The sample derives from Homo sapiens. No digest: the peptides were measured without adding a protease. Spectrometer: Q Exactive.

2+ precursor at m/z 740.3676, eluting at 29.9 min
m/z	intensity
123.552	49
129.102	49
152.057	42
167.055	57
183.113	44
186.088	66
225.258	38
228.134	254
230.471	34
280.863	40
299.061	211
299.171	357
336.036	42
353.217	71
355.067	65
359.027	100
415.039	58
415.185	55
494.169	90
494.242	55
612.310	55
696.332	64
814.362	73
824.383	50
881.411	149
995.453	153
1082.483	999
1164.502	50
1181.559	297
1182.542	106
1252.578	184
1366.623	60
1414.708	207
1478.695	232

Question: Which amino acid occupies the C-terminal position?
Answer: The residue is tyrosine (Y).

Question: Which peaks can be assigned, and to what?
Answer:
696.332 y6
824.383 y7
881.411 y8
995.453 y9
1082.483 y10
1181.559 y11
1252.578 y12
1366.623 y13
228.134 b2
299.171 b3
186.088 internal NA

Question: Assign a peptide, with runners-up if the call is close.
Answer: INAVSNGQVRGDSY - 99%

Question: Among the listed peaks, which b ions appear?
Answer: b2 and b3.

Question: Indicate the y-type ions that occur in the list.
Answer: y6, y7, y8, y9, y10, y11, y12 and y13.

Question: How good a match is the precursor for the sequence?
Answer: The error is +6.3 ppm, given a calculated m/z of 740.3630.